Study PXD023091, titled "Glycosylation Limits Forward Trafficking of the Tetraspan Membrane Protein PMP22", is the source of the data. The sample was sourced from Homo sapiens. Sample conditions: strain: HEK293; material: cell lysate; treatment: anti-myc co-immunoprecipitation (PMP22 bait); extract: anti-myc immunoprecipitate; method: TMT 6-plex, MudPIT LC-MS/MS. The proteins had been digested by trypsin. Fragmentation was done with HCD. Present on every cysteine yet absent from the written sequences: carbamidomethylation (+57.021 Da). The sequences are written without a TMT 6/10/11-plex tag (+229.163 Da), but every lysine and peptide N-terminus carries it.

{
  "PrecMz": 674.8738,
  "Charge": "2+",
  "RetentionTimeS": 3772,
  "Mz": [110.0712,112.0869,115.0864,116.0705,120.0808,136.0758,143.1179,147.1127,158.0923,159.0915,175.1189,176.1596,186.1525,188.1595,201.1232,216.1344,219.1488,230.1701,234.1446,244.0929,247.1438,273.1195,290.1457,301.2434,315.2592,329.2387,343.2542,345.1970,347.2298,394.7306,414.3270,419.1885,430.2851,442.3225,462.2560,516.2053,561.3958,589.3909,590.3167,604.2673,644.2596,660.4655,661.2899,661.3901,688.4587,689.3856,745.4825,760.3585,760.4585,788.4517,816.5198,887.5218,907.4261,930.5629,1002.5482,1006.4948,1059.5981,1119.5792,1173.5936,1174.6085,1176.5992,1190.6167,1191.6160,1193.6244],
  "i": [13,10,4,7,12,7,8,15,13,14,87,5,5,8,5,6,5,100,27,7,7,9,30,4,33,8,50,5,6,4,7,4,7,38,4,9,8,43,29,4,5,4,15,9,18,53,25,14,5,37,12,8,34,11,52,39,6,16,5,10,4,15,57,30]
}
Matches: {"LVFVGANEDR": 0.99}
Modified residues: only the fixed ones | Chemical formula: C57[13C]4H98N15[15N]O18 | Cleavages seen: 9 of 9 | From protein: Peroxisomal ATPase PEX6 (PEX6, Q13608) | Location: 867-876 | Protein's organism: Homo sapiens | Measured neutral mass: 1347.733 Da
Explained peaks:
y1 +R	175.1189
y2 +D	290.1457
y3 +E	419.1885
y5 +AN	604.2673
y6 +G	661.2899
y7 +V	760.3585
y8 +F	907.4261
y9 +V	1006.4948
b1 +L	343.2542
b2 +V	442.3225
b3 +F	589.3909
b4 +V	688.4587
b5 +G	745.4825
b6 +A	816.5198
b7 +N	930.5629
b8 +E	1059.5981
y1-NH3	158.0923
y2-NH3	273.1195
y4-NH3	516.2053
y6-NH3	644.2596
a1	315.2592
a2	414.3270
a3	561.3958
a4	660.4655
internal VF-CO	219.1488
internal NE	244.0929
internal VF	247.1438
imm. R-NH3	112.0869
imm. F	120.0808
cleaved tag	230.1701